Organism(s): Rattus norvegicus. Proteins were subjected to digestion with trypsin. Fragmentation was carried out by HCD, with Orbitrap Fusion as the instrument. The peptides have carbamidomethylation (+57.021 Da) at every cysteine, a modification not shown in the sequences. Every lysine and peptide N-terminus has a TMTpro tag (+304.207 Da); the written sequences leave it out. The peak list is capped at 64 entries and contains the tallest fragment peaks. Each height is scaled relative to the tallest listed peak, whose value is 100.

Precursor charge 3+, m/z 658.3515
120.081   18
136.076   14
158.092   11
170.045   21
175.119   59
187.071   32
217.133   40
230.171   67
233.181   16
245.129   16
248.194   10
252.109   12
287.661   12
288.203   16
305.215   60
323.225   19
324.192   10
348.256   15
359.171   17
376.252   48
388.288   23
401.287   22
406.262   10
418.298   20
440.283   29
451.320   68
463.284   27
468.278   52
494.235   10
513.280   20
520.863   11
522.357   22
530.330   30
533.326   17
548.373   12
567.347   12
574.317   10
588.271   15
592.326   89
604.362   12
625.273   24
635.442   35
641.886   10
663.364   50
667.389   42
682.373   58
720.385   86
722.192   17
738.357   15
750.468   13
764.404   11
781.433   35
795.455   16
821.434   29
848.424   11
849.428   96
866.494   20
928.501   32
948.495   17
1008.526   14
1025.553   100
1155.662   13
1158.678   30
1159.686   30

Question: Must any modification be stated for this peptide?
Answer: The answer is no.

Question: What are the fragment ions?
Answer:
ion	m/z
y1 +R	175.119
y2 +L	288.203
y3 +I	401.287
y4 +E	530.330
y5 +H	667.389
y6 +N	781.433
y7 +F	928.501
y8 +P	1025.553
y8++	513.280
b1 +A	376.252
b2 +S	463.284
b3 +E	592.326
b4 +A	663.364
b5 +G	720.385
b6 +E	849.428
b7 +V	948.495
y1-NH3	158.092
y6-NH3	764.404
y8-NH3	1008.526
b3-H2O	574.317
a1	348.256
a6	821.434
int GE	187.071
int PF-CO	217.133
int PF	245.129
int NH	252.109
int PFN	359.171
int NHEI	494.235
int PFNHE	625.273
int PFNHEI	738.357
Imm-F	120.081
intact tag	305.215

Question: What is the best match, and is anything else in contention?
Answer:
1) ASEAGEVPFNHEILR: 99%

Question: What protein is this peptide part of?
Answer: COP9 signalosome complex subunit 6 (Cops6, A0ABK0LM17), residues 290 to 304 (other genes whose proteins hold it: 1).

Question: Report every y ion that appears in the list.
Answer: y1, y2, y3, y4, y5, y6, y7 and y8.

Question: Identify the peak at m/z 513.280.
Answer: At m/z 513.280: y8++, corresponding to the last 8 residues (PFNHEILR), charge 2+.